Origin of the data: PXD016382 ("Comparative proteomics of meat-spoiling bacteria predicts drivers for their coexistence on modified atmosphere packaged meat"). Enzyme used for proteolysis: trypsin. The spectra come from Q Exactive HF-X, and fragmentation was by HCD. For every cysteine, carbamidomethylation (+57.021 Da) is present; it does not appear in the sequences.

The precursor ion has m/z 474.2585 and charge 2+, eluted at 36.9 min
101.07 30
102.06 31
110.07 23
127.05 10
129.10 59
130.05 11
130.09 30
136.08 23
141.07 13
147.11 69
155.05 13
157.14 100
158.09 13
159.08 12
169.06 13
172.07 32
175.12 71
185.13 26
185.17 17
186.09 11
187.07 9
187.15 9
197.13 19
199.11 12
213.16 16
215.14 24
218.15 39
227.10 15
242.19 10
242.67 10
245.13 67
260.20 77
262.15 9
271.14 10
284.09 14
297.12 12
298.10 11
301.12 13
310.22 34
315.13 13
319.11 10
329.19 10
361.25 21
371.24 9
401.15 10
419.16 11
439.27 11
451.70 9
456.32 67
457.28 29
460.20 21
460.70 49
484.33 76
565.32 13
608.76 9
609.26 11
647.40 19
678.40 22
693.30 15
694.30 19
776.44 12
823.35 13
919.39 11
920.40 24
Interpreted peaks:
| m/z | ion |
|---|---|
| 102.06 | imm E |
| 136.08 | imm Y |
| 155.05 | b2-NH3 |
| 158.09 | y1-NH3 |
| 172.07 | b2 |
| 175.12 | y1 |
| 242.67 | y4(2+) |
| 284.09 | b3-NH3 |
| 301.12 | b3 |
| 484.33 | y4 |
| 647.40 | y5 |
| 776.44 | y6 |
Best hit: GNEYPVIR, very likely, 95%
Molecular formula: C42H66N12O13
Calculated monoisotopic mass: 946.4872 Da
Backbone bonds with an ion: 4 of 7
Neutral mass: 946.502 Da
Termini: one end was not made by the enzyme
Order not shown by the fragments: G1-N2, P5-I7